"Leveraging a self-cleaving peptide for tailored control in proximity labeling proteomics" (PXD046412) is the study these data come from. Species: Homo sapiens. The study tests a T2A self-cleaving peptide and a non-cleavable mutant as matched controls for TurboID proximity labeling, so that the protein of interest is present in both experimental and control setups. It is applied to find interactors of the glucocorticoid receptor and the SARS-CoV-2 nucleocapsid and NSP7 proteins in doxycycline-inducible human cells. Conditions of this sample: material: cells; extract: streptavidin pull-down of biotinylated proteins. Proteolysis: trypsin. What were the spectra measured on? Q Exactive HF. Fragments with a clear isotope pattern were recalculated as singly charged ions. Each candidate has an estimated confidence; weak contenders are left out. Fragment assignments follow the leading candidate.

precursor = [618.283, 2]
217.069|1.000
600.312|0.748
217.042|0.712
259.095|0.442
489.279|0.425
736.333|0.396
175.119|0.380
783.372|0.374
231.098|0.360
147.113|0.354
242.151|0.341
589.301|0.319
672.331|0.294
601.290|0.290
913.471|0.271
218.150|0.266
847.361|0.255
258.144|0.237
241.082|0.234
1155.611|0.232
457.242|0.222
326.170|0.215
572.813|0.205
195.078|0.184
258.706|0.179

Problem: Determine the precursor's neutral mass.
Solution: Applying (m/z − 1.00728) × 2 yields 1234.551 Da.

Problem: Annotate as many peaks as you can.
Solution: y1 +K 147.11, y2 +A 218.15, y5 +DQQ 589.30, y6 +M[Oxidation] 736.33, b2 +EE 259.10, y4-NH3 457.24, y6-CH4SO 672.33, y7-NH3 847.36, b2-H2O 241.08, a2 231.10

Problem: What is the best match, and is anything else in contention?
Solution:
  EELQM[Oxidation]DQQAK - 0.99

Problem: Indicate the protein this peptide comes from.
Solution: Golgin subfamily A member 4 (GOLGA4, Q13439), residues 194 to 203.